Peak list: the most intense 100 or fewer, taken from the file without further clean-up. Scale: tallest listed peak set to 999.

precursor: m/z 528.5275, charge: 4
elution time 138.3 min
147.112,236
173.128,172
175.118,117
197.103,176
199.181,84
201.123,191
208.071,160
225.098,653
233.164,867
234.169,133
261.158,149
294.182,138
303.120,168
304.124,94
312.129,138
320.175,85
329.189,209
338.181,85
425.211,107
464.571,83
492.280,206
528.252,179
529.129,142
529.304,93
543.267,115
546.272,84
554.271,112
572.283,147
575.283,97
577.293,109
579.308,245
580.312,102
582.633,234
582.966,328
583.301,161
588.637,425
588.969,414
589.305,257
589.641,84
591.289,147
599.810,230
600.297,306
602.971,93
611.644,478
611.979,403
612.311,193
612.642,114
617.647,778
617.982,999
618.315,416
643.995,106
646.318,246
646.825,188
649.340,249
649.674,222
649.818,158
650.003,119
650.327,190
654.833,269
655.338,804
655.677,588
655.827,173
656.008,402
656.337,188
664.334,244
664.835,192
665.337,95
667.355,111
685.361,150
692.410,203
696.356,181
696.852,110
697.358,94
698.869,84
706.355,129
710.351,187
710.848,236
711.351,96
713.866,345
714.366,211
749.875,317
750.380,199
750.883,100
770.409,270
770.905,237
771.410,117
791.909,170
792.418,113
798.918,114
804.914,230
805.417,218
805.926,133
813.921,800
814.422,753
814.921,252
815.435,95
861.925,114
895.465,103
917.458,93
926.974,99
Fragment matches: no assignments
Peptide: unknown
Measured neutral mass: 2110.081 Da

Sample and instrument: The study's record names Homo sapiens and Mus musculus. The digest was prepared with trypsin. Tandem mass spectra were obtained on Q Exactive.